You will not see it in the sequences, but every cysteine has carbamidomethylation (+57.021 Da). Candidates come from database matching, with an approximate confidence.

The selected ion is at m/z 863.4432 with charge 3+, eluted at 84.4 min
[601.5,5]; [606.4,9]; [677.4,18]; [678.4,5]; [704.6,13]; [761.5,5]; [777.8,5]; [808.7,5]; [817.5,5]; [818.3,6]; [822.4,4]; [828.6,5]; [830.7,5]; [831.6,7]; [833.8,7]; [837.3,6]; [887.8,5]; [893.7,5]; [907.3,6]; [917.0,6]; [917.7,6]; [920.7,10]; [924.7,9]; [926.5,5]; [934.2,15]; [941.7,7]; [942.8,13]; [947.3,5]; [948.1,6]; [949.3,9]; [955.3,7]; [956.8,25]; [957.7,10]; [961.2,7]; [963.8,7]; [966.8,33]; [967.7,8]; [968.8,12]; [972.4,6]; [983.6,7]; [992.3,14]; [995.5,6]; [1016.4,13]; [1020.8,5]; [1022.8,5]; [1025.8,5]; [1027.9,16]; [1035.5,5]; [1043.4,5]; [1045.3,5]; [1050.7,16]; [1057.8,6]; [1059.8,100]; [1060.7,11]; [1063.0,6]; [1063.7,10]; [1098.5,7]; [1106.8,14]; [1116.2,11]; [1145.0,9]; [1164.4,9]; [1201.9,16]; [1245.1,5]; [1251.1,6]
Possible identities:
* VSNGISVVQAILRTDDGWAAASDSR | 99%
Mods: none
Molecular formula: C109H178N34O39
Precursor mass error: +3.4 ppm
Share of listed intensity explained: 54%
Bond coverage: 16 of 24
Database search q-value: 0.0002
Species: Gallus gallus
Observed mass: 2587.308 Da
Fragment annotation:
  606.4 y_6
  677.4 y_7
  920.7 y_9
  1035.5 y_10
  704.6 y_13^2
  817.5 y_15^2
  917.0 y_17^2
  966.8 y_18^2
  1016.4 y_19^2
  1059.8 y_20^2
  1116.2 y_21^2
  1145.0 y_22^2
  1201.9 y_23^2
  956.8 b_18^2
  992.3 b_19^2
  1027.9 b_20^2
  1106.8 b_22^2
  1164.4 b_23^2
  1050.7 b_11-H2O or y_20-H2O^2
  678.4 y_7 13C

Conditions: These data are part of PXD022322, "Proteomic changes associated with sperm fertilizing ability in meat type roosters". Taxonomy: Gallus gallus. Recorded for this sample: material: spermatozoa. Peptides were generated by digestion with trypsin. The mass spectrometer used for acquisition was LTQ Orbitrap Velos. Fragment m/z values are accurate only to about 0.5.